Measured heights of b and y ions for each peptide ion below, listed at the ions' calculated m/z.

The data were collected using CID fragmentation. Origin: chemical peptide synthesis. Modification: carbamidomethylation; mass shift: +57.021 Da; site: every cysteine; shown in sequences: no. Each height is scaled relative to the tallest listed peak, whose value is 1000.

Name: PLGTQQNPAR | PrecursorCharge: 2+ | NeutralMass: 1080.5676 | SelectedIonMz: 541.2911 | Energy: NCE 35
(175.119) 40 "y1"
(211.144) 120 "b2"
(246.156) 10 "y2"
(268.166) 50 "b3"
(343.209) 230 "y3"
(369.213) 50 "b4"
(436.223) 20 "y8++"
(457.252) 180 "y4"
(492.765) 140 "y9++"
(497.272) 140 "b5"
(585.310) 230 "y5"
(625.330) 60 "b6"
(713.369) 220 "y6"
(739.373) 70 "b7"
(814.417) 110 "y7"
(871.438) 1000 "y8"
(907.463) 40 "b9"
(984.522) 100 "y9"

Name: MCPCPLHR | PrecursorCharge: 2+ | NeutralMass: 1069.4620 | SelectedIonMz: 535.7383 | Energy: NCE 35
(175.119) 20 "y1"
(292.078) 280 "b2"
(312.178) 10 "y2"
(390.203) 380 "y6++"
(470.218) 90 "y7++"
(522.315) 100 "y4"
(549.162) 20 "b4"
(682.345) 20 "y5"
(759.299) 10 "b6"
(779.398) 1000 "y6"
(896.358) 40 "b7"
(939.429) 10 "y7"

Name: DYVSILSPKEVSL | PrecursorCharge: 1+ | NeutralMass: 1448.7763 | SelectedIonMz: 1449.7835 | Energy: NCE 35
(447.245) 30 "y4"
(575.340) 60 "y5"
(578.282) 30 "b5"
(672.393) 720 "y6"
(691.366) 60 "b6"
(759.425) 270 "y7"
(778.398) 130 "b7"
(872.509) 160 "y8"
(985.593) 70 "y9"
(1003.546) 20 "b9"
(1072.625) 170 "y10"
(1132.589) 630 "b10"
(1171.693) 60 "y11"
(1231.657) 1000 "b11"
(1318.689) 220 "b12"
(1334.757) 310 "y12"

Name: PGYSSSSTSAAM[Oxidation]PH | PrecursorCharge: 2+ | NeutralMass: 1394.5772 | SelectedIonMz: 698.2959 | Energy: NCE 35
(253.130) 160 "y2"
(318.145) 50 "b3"
(400.165) 50 "y3"
(405.177) 50 "b4"
(471.202) 60 "y4"
(492.209) 30 "b5"
(542.239) 80 "y5"
(579.241) 30 "b6"
(629.271) 150 "y6"
(649.770) 60 "y13++"
(666.273) 1000 "b7"
(730.319) 110 "y7"
(767.321) 20 "b8"
(817.351) 130 "y8"
(854.353) 20 "b9"
(904.383) 160 "y9"
(925.390) 40 "b10"
(991.415) 150 "y10"
(996.427) 70 "b11"
(1078.447) 130 "y11"
(1143.462) 160 "b12"
(1241.510) 30 "y12"
(1298.532) 20 "y13"

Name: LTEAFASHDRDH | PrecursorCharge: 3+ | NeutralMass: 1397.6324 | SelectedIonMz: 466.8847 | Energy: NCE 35
(156.077) 10 "y1"
(215.139) 140 "b2"
(383.665) 20 "y6++"
(415.219) 70 "b4"
(419.184) 50 "y7++"
(427.205) 20 "y3"
(429.211) 30 "b8++"
(492.718) 90 "y8++"
(528.236) 170 "y9++"
(542.232) 20 "y4"
(592.758) 1000 "y10++"
(622.289) 30 "b11++"
(643.281) 340 "y11++"

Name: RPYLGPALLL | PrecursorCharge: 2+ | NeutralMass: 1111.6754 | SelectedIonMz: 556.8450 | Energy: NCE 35
(245.186) 80 "y2"
(254.161) 10 "b2"
(434.756) 330 "b8++"
(491.298) 1000 "b9++"
(530.309) 30 "b4"
(583.381) 10 "y6"
(755.420) 40 "b7"
(859.529) 10 "y8"
(868.504) 260 "b8"
(981.588) 40 "b9"

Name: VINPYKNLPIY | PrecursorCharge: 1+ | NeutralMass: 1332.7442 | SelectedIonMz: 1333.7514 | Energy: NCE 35
(587.319) 30 "b5"
(715.414) 130 "b6"
(747.440) 60 "y6"
(829.457) 140 "b7"
(910.503) 10 "y7"
(942.541) 1000 "b8"
(1007.556) 220 "y8"
(1039.594) 30 "b9"
(1121.599) 100 "y9"
(1152.678) 230 "b10"

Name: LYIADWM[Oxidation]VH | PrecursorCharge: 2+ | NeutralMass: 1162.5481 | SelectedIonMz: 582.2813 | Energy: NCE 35
(255.145) 30 "y2"
(277.155) 680 "b2"
(390.239) 260 "b3"
(402.181) 90 "y3"
(444.208) 330 "y7++"
(461.276) 150 "b4"
(525.739) 70 "y8++"
(588.260) 70 "y4"
(703.287) 420 "y5"
(762.382) 50 "b6"
(774.324) 890 "y6"
(887.408) 1000 "y7"
(909.417) 20 "b7"
(1008.486) 40 "b8"
(1050.471) 20 "y8"

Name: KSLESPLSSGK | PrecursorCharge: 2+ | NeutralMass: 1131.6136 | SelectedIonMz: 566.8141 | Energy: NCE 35
(204.134) 30 "y2"
(216.134) 30 "b2"
(291.166) 60 "y3"
(294.671) 20 "y6++"
(329.218) 20 "b3"
(378.198) 90 "y4"
(458.261) 70 "b4"
(459.251) 20 "y9++"
(491.282) 10 "y5"
(545.293) 50 "b5"
(588.335) 180 "y6"
(675.367) 380 "y7"
(755.430) 70 "b7"
(804.410) 240 "y8"
(842.462) 50 "b8"
(917.494) 340 "y9"
(929.494) 40 "b9"
(986.515) 150 "b10"
(1004.526) 1000 "y10"

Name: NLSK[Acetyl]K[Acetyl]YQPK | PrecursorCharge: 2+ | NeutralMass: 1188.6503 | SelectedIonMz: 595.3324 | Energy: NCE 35
(228.134) 160 "b2"
(244.166) 640 "y2"
(268.147) 10 "y4++"
(315.166) 170 "b3"
(353.200) 10 "y5++"
(372.224) 260 "y3"
(438.253) 60 "y6++"
(473.753) 70 "b7++"
(481.769) 480 "y7++"
(485.272) 70 "b4"
(522.280) 50 "b8++"
(535.287) 480 "y4"
(538.311) 240 "y8++"
(655.377) 180 "b5"
(705.393) 580 "y5"
(818.441) 340 "b6"
(875.499) 500 "y6"
(946.499) 1000 "b7"
(962.531) 850 "y7"
(1043.552) 80 "b8"

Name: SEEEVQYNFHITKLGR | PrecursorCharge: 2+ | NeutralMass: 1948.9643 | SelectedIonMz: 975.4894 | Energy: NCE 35
(345.224) 100 "y3"
(346.124) 30 "b3"
(473.319) 120 "y4"
(475.167) 100 "b4"
(543.314) 20 "y9++"
(574.367) 540 "y5"
(624.846) 30 "y10++"
(632.267) 20 "b10++"
(687.451) 320 "y6"
(688.810) 170 "b11++"
(702.294) 50 "b6"
(738.410) 320 "y12++"
(739.333) 40 "b12++"
(803.381) 280 "b13++"
(824.510) 480 "y7"
(859.923) 40 "b14++"
(865.357) 80 "b7"
(867.452) 510 "y14++"
(888.434) 30 "b15++"
(931.973) 110 "y15++"
(971.578) 30 "y8"
(1085.621) 640 "y9"
(1126.469) 110 "b9"
(1248.685) 760 "y10"
(1263.528) 280 "b10"
(1376.612) 1000 "b11"
(1475.812) 110 "y12"
(1477.659) 120 "b12"
(1604.854) 30 "y13"
(1605.754) 100 "b13"
(1718.838) 30 "b14"
(1733.897) 10 "y14"
(1775.860) 60 "b15"

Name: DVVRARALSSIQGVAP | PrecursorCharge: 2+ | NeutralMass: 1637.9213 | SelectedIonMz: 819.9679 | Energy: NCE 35
(470.272) 40 "b4"
(471.256) 20 "y5"
(528.301) 30 "b10++"
(541.309) 10 "b5"
(585.336) 30 "y12++"
(648.873) 90 "b12++"
(663.386) 80 "y13++"
(671.372) 20 "y7"
(677.383) 180 "b13++"
(697.410) 40 "b6"
(712.920) 460 "y14++"
(726.918) 540 "b14++"
(758.404) 10 "y8"
(762.454) 1000 "y15++"
(768.448) 20 "b7"
(881.532) 20 "b8"
(1055.596) 10 "b10"
(1098.627) 20 "y11"
(1168.680) 10 "b11"
(1169.664) 80 "y12"